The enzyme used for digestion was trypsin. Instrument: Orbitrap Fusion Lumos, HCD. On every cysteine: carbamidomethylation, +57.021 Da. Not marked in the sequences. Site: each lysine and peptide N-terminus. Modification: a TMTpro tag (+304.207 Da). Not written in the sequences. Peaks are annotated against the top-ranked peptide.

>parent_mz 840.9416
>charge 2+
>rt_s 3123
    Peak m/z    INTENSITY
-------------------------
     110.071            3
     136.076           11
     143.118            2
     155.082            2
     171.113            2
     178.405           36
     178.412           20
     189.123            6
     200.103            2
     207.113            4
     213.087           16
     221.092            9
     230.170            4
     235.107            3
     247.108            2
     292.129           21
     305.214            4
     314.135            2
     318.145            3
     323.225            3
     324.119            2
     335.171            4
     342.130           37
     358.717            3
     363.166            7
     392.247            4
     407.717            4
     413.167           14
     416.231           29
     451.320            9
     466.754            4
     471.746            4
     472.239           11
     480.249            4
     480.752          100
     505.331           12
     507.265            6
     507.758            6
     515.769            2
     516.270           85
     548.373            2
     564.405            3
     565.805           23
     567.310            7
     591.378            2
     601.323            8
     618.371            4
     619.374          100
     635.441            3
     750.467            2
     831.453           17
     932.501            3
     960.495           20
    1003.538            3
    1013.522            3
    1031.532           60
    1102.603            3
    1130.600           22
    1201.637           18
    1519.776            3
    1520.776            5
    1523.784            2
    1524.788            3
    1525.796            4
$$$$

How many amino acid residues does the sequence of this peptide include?
Length: 14 residues.

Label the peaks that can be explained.
189.123 is y2 | 480.249 is y5 | 392.247 is b1 | 505.331 is b2 | 619.374 is b3 | 831.453 is b5 | 960.495 is b6 | 1031.532 is b7 | 1130.600 is b8 | 1201.637 is b9 | 171.113 is y2-H2O | 1013.522 is b7-H2O | 591.378 is a3 | 932.501 is a6 | 1003.538 is a7 | 1102.603 is a8 | 200.103 is int GAA | 292.129 is int AYG | 324.119 is int PDE-H2O | 342.130 is int PDE | 363.166 is int AYGA | 413.167 is int PDEA | 136.076 is immonium Y | 305.214 is cleaved tag

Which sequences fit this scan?
SINPDEAVAYGAAV
Confidence in the match: very strong, 99%